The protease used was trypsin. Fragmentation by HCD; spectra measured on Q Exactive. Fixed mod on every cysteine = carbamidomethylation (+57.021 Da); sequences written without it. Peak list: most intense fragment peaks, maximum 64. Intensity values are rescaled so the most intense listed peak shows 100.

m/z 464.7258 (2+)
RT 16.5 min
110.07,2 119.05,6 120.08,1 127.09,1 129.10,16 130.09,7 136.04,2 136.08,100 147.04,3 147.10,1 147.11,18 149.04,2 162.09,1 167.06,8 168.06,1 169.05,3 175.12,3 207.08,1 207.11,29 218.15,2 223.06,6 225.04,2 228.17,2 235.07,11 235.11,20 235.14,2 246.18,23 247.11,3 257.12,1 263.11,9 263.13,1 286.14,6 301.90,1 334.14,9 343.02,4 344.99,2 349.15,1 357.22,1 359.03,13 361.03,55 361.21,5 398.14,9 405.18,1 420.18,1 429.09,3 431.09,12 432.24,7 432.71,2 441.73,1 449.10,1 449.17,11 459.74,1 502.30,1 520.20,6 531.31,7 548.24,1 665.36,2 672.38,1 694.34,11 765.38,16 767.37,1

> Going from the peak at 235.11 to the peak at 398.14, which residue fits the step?
Observed difference: 163.03. Matching residue: methionine (M) with dioxidation. Residue mass: 163.03.

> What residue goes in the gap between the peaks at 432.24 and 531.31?
The distance between the peaks is 99.07, which fits the residue mass of valine (V), 99.07.

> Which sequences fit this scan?
YAM(diox)VADVK
Match confidence: 90%

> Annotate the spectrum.
- y1, 147.11
- y2, 246.18
- y3, 361.21
- y4, 432.24
- y5, 531.31
- y6, 694.34
- y7, 765.38
- b2, 235.11
- b3, 398.14
- y1-H2O, 129.10
- y1-NH3, 130.09
- y2-H2O, 228.17
- a2, 207.11
- int AM(diox)-CO, 207.08
- int AM(diox), 235.07
- int M(diox)V, 263.11
- int VAD, 286.14
- int AM(diox)V, 334.14
- int AM(diox)VA, 405.18
- int M(diox)VAD, 449.17
- immonium Y, 136.08

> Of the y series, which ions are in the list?
y1, y2, y3, y4, y5, y6 and y7.

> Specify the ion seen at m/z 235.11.
The signal at m/z 235.11 is annotated b2: the first 2 residues (YA), charge 1+.